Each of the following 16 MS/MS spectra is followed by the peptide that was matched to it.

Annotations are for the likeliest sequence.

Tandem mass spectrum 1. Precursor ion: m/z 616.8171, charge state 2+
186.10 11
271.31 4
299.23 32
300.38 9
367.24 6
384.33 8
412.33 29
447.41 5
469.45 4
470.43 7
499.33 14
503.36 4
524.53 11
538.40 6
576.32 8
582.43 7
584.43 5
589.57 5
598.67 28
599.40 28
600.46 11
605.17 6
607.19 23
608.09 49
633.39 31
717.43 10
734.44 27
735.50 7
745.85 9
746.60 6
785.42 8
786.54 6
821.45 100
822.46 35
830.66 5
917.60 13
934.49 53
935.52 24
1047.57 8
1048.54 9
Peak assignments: 186.10 b2, 271.31 a3, 299.23 b3, 384.33 a4, 412.33 b4, 447.41 y3, 499.33 b5, 524.53 y9++, 576.32 y4, 582.43 b6-H2O, 608.09 precursor-H2O++, 633.39 y5, 717.43 y6-NH3, 734.44 y6, 735.50 y6 isotope, 821.45 y7, 822.46 y7 isotope, 934.49 y8, 935.52 y8 isotope, 1047.57 y9
What it could be:
1. ANIISTGENWK, almost certain, 99%
Mods: none; Elemental formula: C54H85N15O18; Share of listed intensity explained: 70%

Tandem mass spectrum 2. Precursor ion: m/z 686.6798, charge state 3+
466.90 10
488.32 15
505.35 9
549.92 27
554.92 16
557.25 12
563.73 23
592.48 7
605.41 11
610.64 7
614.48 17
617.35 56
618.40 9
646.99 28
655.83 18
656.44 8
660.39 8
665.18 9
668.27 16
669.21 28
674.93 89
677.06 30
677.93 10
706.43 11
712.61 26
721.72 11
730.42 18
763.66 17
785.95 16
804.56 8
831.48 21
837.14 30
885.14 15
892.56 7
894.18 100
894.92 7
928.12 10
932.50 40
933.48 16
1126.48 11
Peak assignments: 466.90 y9++, 488.32 y5, 505.35 b10-H2O++ or a5, 554.92 b11-H2O++, 563.73 b11++, 605.41 b12-H2O++, 614.48 b12++, 617.35 y6, 618.40 y6 isotope, 655.83 b13-H2O++, 706.43 y14++, 721.72 b14++, 730.42 y7, 763.66 y15++, 785.95 b15++, 831.48 y8, 837.14 y16++, 885.14 y17-H2O++, 892.56 b17++, 894.18 y17++, 928.12 b18++, 932.50 y9, 933.48 y9 isotope, 1126.48 b11
What it could be:
1. DGVNFNAAHTVTTIEVNAGK, almost certain, 99%
Mods: none; Elemental formula: C88H140N26O31; Share of listed intensity explained: 61%

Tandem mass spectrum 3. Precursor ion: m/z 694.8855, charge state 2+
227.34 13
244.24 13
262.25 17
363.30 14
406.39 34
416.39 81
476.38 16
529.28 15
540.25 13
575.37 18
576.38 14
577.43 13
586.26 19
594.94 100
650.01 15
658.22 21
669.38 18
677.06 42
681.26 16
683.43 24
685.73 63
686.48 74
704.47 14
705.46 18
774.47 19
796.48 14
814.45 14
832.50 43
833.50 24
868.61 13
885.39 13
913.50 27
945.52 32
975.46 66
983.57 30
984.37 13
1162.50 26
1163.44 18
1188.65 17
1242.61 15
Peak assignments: 244.24 y2-H2O, 262.25 y2, 363.30 y3, 476.38 y4, 529.28 a5, 540.25 b5-NH3, 575.37 y5, 594.94 y10++, 685.73 precursor-H2O++, 704.47 y6, 796.48 b7-H2O, 814.45 b7, 832.50 y7, 833.50 y7 isotope, 913.50 b8, 945.52 y8, 1188.65 y10, 1242.61 b11
What it could be:
1. SLNEIKEVLTDK, almost certain, 99%
Mods: none; Elemental formula: C60H105N15O22; Share of listed intensity explained: 44%

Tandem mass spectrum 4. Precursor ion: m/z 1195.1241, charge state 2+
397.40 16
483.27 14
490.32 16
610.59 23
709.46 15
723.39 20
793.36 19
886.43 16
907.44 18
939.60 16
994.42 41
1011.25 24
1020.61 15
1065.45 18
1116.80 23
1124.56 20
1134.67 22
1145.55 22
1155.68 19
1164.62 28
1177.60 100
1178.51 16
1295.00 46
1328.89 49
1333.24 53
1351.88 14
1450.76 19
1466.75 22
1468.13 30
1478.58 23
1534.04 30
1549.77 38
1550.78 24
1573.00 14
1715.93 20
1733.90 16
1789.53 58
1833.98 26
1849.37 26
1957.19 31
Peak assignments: 709.46 b7-H2O, 793.36 y7, 907.44 y8, 939.60 b9, 1020.61 y9, 1134.67 y10, 1145.55 y21++, 1351.88 b13-H2O, 1450.76 y13, 1549.77 y14, 1550.78 y14 isotope
What it could be:
1. VEQAIVSIVNTTNLNTWSNTGK, highly likely, 90%
Mods: none; Elemental formula: C103H169N29O36; Share of listed intensity explained: 21%

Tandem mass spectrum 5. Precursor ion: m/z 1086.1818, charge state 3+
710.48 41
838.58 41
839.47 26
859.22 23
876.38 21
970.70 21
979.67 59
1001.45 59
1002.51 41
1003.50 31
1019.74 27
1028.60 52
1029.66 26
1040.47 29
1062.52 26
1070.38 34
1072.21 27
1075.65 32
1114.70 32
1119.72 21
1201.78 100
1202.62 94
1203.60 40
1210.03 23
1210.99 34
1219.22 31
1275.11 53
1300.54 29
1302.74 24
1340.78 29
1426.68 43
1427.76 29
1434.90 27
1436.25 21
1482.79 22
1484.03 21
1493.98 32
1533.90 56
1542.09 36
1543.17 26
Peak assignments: 710.48 y6, 838.58 y7, 839.47 y7 isotope, 876.38 b7, 1001.45 y8, 1002.51 y8 isotope, 1019.74 b17-H2O++, 1028.60 b17++, 1072.21 b18++, 1114.70 y9, 1119.72 b9-NH3 or b19-H2O++, 1201.78 y10, 1202.62 y10 isotope, 1210.03 b20++, 1300.54 y11, 1434.90 b24++, 1482.79 b12-NH3, 1542.09 b26++
What it could be:
1. QYVIKDEPYYEAVDNEVSLYQSAYDVR, highly likely, 90%
Mods: none; Elemental formula: C147H214N34O50; Share of listed intensity explained: 50%

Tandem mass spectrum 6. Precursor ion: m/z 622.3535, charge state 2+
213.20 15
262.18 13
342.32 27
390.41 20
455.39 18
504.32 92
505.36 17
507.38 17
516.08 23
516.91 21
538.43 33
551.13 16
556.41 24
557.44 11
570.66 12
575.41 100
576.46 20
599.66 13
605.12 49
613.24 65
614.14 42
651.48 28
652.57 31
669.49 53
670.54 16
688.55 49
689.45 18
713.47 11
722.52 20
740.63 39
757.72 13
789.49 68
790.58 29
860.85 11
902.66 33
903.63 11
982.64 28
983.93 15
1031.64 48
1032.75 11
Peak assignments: 213.20 b2, 262.18 y2, 342.32 b3, 390.41 y3, 455.39 b4, 504.32 y4, 505.36 y4 isotope, 507.38 y9-H2O++, 538.43 b5-H2O, 556.41 b5, 557.44 b5 isotope, 575.41 y5, 576.46 y5 isotope, 613.24 precursor-H2O++, 651.48 b6-H2O, 669.49 b6, 670.54 b6 isotope, 688.55 y6, 689.45 y6 isotope, 722.52 b7-H2O, 740.63 b7, 789.49 y7, 790.58 y7 isotope, 902.66 y8, 903.63 y8 isotope, 982.64 b9, 1031.64 y9, 1032.75 y9 isotope
What it could be:
1. IVEITLANQSR, almost certain, 99%
Mods: none; Elemental formula: C53H94N16O18; Share of listed intensity explained: 78%

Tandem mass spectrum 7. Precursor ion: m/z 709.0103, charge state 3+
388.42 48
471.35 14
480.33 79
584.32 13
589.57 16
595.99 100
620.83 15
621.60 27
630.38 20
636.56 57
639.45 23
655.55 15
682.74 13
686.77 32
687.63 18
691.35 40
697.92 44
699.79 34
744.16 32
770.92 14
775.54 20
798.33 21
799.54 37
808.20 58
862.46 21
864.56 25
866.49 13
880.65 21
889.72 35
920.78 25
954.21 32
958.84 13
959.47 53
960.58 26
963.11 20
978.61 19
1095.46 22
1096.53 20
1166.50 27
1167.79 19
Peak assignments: 388.42 y6++, 480.33 y8++, 630.38 y11++, 639.45 b6, 686.77 y12++, 744.16 y13++, 798.33 b15++, 808.20 y15++, 862.46 y7, 866.49 b8, 889.72 y16++, 959.47 y8, 960.58 y8 isotope, 963.11 y17++, 1095.46 b10, 1166.50 b11
What it could be:
1. SLFYGANINDAPSPFMPQR, almost certain, 99%
Mods: none; Elemental formula: C96H141N25O28S; Share of listed intensity explained: 45%

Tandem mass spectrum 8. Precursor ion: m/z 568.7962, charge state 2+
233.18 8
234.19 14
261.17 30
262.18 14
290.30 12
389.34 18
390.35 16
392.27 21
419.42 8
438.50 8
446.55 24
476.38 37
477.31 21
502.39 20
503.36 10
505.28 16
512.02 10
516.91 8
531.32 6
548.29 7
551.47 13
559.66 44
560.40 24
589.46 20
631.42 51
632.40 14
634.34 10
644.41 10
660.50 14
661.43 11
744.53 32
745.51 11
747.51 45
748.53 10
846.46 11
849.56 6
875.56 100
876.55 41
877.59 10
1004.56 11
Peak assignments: 234.19 a2, 262.18 b2, 419.42 y3, 438.50 y8++, 476.38 y4, 477.31 b4, 512.02 y9++, 531.32 b5-NH3, 548.29 b5, 559.66 precursor-H2O++, 589.46 y5, 644.41 b6-NH3, 660.50 y6, 661.43 b6, 747.51 y7, 748.53 y7 isotope, 849.56 b8, 875.56 y8, 876.55 y8 isotope
What it could be:
1. NFQSALGMLR, almost certain, 99%
Mods: none; Elemental formula: C49H81N15O14S; Share of listed intensity explained: 54%

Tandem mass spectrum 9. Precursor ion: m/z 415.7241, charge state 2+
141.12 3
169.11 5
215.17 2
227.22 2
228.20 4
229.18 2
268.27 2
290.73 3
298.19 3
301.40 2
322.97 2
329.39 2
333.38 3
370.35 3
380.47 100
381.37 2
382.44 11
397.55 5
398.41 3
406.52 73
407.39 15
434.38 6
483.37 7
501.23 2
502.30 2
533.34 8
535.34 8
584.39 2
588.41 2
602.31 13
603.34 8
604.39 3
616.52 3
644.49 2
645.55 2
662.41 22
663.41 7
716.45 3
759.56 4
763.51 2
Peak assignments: 141.12 a2, 169.11 b2, 298.19 b3, 333.38 y2, 380.47 y6++, 406.52 precursor-H2O++, 434.38 y3, 533.34 y4, 662.41 y5, 663.41 y5 isotope, 759.56 y6
What it could be:
1. APEVTWK, almost certain, 98%
Mods: none; Elemental formula: C39H59N9O11; Share of listed intensity explained: 67%

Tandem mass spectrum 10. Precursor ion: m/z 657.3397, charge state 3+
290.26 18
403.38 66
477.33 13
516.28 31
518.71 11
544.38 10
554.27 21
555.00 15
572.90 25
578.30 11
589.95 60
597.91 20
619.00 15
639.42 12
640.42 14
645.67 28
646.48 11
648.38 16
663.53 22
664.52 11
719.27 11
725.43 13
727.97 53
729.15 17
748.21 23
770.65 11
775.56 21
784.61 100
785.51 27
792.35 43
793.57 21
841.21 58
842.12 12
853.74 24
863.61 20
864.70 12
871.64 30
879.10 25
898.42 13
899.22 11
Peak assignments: 290.26 y2, 403.38 y3, 516.28 y4, 589.95 b11++, 663.53 y5, 664.52 y5 isotope, 727.97 b13++, 775.56 b14-H2O++ or y6-NH3, 784.61 b14++, 792.35 y6, 841.21 b15++, 863.61 y7, 864.70 y7 isotope
What it could be:
1. ILHPMDTVEAAEFLIDR, almost certain, 99%
Mods: none; Elemental formula: C88H140N22O27S; Share of listed intensity explained: 53%

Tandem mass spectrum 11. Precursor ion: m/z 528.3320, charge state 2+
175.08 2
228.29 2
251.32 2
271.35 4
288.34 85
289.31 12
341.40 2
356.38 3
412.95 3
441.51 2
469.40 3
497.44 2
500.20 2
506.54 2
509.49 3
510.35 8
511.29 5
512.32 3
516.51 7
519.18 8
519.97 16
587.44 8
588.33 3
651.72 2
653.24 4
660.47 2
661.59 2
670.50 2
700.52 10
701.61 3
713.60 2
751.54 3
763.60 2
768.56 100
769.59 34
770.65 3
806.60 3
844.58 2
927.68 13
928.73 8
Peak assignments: 175.08 y1, 271.35 y2-NH3, 288.34 y2, 356.38 b4, 469.40 b5, 516.51 y4, 587.44 y5, 588.33 y5 isotope, 700.52 y6, 701.61 y6 isotope, 751.54 b8-NH3, 768.56 b8, 769.59 b8 isotope, 927.68 y9, 928.73 y9 isotope
What it could be:
1. KGGIIAIDLR, almost certain, 99%
Mods: none; Elemental formula: C47H86N14O13; Share of listed intensity explained: 75%

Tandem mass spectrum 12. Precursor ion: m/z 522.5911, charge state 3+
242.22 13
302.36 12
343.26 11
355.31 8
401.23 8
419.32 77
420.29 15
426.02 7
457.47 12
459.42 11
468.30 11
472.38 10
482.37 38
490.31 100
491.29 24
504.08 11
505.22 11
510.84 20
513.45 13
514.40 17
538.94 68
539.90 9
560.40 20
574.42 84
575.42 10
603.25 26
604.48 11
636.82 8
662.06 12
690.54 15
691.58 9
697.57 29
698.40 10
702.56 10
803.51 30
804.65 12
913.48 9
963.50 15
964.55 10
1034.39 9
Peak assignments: 302.36 y6++, 401.23 y4-H2O, 419.32 y4, 420.29 y4 isotope, 426.02 b7++, 472.38 y5-H2O, 482.37 b8++, 490.31 y5, 491.29 y5 isotope, 538.94 b9++, 574.42 b10++ or b5, 603.25 b11++ or y6, 963.50 b8, 964.55 b8 isotope
What it could be:
1. YSGHEFELLAGTNK, highly likely, 90%
Mods: none; Elemental formula: C70H104N18O23; Share of listed intensity explained: 59%

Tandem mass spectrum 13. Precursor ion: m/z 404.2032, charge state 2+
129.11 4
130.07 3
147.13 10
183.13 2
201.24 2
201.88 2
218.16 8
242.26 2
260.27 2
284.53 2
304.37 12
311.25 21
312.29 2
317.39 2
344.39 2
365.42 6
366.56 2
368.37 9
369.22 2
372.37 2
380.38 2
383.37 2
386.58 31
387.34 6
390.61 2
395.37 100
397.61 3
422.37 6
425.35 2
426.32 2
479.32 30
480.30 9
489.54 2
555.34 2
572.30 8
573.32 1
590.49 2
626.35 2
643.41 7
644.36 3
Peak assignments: 129.11 y1-H2O, 147.13 y1, 218.16 y2, 304.37 y6++, 311.25 b3-H2O, 365.42 y3, 366.56 y3 isotope, 368.37 b4-H2O, 386.58 b4, 395.37 precursor-H2O++, 422.37 y4, 425.35 b5-H2O, 479.32 y5, 480.30 y5 isotope, 572.30 b6-H2O, 643.41 b7-H2O
What it could be:
1. EAQGGFAK, almost certain, 99%
Mods: none; Elemental formula: C35H54N10O12; Share of listed intensity explained: 84%

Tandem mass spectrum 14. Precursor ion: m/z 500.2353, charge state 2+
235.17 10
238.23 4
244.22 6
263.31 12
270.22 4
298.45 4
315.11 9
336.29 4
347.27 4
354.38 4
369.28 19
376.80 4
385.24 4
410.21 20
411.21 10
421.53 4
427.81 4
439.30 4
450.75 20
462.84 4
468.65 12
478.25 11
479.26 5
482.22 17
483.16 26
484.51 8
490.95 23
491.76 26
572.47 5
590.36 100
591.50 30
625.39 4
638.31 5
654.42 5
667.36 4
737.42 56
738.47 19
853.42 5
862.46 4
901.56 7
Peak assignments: 235.17 a2, 244.22 y2-NH3, 263.31 b2, 369.28 y6++, 410.21 b3, 450.75 y7++, 572.47 y5-H2O, 590.36 y5, 591.50 y5 isotope, 638.31 b5, 737.42 y6, 738.47 y6 isotope, 853.42 b7
What it could be:
1. VYM[+15.9949]PMTNK, almost certain, 99%
Mods: oxidation on M3; Elemental formula: C43H70N10O13S2; Share of listed intensity explained: 58%

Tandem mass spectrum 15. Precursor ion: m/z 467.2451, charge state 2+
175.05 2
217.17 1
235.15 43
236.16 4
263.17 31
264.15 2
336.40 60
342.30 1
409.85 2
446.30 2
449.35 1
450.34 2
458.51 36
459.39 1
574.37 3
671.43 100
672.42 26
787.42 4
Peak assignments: 235.15 a2, 263.17 b2, 336.40 y5++, 409.85 y6++, 446.30 y3, 458.51 precursor-H2O++, 574.37 y4, 671.43 y5, 672.42 y5 isotope, 787.42 b6
What it could be:
1. DFPQWLK, almost certain, 99%
Mods: none; Elemental formula: C46H64N10O11; Share of listed intensity explained: 95%

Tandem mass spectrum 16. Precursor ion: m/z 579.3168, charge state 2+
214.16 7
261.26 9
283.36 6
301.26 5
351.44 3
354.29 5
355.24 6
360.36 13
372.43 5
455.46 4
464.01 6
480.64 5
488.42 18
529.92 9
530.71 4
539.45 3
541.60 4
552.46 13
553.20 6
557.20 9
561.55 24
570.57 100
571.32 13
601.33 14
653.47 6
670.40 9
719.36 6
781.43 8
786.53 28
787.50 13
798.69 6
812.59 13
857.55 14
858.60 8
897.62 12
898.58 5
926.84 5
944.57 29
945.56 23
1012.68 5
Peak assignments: 214.16 b2, 261.26 y2, 354.29 b4-H2O, 355.24 b4-NH3, 360.36 y3, 372.43 b4, 488.42 y4, 529.92 y10++, 539.45 b6-H2O, 557.20 b6, 570.57 precursor-H2O++, 601.33 y5, 653.47 b7-NH3, 670.40 b7, 781.43 b8-NH3, 786.53 y7, 787.50 y7 isotope, 857.55 y8, 858.60 y8 isotope, 897.62 b9, 898.58 b9 isotope, 944.57 y9
What it could be:
1. VNSAGQIQVNK, almost certain, 99%
Mods: none; Elemental formula: C48H84N16O17; Share of listed intensity explained: 68%

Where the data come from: The study's record names Bathymodiolus thermophilus and Bathymodiolus azoricus. Experimental condition: material: gill tissue. The enzyme used for digestion was trypsin. Fragment masses are of low resolution, good to about 0.5 m/z.